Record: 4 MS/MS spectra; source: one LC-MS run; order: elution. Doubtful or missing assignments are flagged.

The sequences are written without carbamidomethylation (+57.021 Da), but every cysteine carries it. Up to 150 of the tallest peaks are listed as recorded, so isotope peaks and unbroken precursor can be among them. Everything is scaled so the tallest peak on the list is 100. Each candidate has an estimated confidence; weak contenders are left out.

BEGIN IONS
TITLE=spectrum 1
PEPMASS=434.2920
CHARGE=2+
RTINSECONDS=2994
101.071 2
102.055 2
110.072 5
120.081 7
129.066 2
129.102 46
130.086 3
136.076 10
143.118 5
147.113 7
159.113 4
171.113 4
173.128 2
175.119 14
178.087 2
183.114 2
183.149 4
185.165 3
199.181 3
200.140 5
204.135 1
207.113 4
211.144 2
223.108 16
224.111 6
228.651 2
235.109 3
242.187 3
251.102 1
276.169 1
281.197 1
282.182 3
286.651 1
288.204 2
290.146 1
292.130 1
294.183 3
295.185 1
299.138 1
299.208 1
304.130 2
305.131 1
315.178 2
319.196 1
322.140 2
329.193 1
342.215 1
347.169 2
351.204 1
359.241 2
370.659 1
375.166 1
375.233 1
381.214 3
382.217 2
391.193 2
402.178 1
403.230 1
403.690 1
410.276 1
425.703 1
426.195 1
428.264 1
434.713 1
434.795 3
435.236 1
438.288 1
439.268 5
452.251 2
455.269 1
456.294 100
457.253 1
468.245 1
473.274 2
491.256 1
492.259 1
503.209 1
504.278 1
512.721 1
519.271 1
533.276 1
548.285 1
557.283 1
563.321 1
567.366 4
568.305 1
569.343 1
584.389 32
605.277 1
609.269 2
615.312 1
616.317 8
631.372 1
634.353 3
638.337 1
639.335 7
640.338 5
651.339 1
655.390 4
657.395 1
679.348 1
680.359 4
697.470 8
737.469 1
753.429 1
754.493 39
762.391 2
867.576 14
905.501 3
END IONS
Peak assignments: 175.119: y1; 359.241: y3; 456.294: y4; 228.651: y4++; 584.389: y5; 697.470: y6; 754.493: y7; 171.113: b2; 342.215: y3-NH3; 439.268: y4-NH3; 567.366: y5-NH3; 737.469: y7-NH3; 143.118: a2; 867.576: p; 183.149: internal PL-CO; 211.144: internal PL; 242.187: internal LK; 282.182: internal PLA; 299.208: internal GLK; 410.276: internal KPLA
Possible peptides:
1. LGLKPLAR: 95%

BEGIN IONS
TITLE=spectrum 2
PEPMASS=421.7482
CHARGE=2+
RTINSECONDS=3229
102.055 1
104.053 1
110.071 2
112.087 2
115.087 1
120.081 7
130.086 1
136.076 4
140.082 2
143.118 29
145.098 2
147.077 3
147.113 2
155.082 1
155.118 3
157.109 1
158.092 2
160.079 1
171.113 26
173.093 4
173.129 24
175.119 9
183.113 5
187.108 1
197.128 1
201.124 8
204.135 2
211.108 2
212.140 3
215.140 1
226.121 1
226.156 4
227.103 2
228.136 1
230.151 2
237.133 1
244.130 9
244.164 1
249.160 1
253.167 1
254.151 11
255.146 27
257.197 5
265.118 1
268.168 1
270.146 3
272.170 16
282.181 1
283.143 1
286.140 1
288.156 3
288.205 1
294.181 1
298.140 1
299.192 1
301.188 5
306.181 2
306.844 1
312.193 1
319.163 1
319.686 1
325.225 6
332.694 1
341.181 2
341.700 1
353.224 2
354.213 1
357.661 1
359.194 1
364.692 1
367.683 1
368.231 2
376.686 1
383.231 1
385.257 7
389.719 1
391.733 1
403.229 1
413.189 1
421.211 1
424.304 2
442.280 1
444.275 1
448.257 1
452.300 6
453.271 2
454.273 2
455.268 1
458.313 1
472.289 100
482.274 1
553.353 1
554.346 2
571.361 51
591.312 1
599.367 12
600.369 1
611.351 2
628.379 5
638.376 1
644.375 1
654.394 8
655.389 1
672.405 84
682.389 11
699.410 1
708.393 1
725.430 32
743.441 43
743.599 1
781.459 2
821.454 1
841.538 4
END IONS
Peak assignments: none
Possible peptides: no peptide assigned

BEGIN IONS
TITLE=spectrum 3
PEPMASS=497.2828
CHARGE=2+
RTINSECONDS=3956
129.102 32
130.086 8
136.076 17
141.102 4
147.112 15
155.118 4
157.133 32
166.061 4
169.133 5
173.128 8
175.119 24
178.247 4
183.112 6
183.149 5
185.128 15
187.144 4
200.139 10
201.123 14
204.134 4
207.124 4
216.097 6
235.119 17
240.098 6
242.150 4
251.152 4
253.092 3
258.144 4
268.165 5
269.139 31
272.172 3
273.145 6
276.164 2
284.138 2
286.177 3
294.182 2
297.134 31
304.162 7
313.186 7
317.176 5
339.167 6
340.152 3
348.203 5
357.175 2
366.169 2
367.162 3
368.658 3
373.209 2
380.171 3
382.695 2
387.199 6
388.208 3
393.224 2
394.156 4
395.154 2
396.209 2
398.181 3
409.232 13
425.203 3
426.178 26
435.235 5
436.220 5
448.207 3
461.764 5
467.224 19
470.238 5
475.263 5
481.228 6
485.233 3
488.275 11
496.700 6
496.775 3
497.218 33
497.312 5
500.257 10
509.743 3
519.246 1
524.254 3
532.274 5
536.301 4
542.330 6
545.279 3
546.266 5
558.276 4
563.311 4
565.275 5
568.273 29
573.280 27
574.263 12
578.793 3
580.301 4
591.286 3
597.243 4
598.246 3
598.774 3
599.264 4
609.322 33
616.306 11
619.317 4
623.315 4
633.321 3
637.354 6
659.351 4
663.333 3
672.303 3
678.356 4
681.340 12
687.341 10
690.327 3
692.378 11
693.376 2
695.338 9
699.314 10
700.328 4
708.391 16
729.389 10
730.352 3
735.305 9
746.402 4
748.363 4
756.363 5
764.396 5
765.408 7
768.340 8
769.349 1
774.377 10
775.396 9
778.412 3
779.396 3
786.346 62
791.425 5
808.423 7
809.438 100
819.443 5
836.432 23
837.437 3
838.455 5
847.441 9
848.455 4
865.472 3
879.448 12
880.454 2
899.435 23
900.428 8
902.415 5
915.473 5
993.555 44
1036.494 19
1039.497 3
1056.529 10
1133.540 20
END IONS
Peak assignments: none
Possible peptides: unidentified
Some peaks fit a peptide that may have been co-isolated: QDLPHISMTYER [z=3] - 175.119: y1; 304.162: y2; 357.175: b3; 467.224: y3; 568.273: y4; 591.286: b5; 699.314: y5; 786.346: y6; 899.435: y7; 1036.494: y8; 1133.540: y9

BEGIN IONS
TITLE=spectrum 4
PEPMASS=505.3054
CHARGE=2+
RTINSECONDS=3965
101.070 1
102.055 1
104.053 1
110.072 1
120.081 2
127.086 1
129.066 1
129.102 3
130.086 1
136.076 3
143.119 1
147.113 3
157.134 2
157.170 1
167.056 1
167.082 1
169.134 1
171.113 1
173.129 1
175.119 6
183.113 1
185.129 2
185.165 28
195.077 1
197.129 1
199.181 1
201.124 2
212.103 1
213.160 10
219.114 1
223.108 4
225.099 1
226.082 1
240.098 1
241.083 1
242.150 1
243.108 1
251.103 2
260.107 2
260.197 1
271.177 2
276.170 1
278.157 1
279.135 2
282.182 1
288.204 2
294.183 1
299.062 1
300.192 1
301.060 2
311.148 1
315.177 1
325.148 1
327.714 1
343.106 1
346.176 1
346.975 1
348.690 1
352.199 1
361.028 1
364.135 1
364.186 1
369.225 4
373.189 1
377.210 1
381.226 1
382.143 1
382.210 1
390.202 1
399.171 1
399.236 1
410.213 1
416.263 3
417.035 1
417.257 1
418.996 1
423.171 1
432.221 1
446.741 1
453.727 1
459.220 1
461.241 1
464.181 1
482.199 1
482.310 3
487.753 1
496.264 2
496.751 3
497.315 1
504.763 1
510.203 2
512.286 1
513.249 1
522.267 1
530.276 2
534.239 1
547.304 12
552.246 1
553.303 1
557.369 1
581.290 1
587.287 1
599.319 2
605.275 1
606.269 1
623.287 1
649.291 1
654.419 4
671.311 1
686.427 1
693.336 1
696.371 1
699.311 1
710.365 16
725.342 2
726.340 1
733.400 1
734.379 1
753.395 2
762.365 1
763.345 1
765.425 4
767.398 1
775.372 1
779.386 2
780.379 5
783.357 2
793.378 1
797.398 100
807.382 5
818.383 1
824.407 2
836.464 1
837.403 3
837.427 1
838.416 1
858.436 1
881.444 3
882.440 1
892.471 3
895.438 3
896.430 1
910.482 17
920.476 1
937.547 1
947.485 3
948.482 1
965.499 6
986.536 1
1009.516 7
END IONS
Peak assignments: 147.113: y1; 260.197: y2; 557.369: y5; 654.419: y6; 327.714: y6++; 243.108: b2; 129.102: y1-H2O; 130.086: y1-NH3; 225.099: b2-H2O; 226.082: b2-NH3; 733.400: b7-NH3; 101.070: a1
Possible peptides:
1. QNLPPLSLK: 35%
2. anything else: 65%

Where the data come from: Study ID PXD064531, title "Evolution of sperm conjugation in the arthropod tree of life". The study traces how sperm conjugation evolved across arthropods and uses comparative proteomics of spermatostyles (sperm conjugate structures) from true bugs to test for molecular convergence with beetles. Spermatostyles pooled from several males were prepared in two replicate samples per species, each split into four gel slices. Sample conditions: organism: Cuerna striata; material: spermatostyles (pooled from several males); extract: SDS-PAGE gel slice, in-gel tryptic digest; fraction: gel slice 2. Digest: trypsin. MS/MS acquired on Orbitrap Fusion Lumos.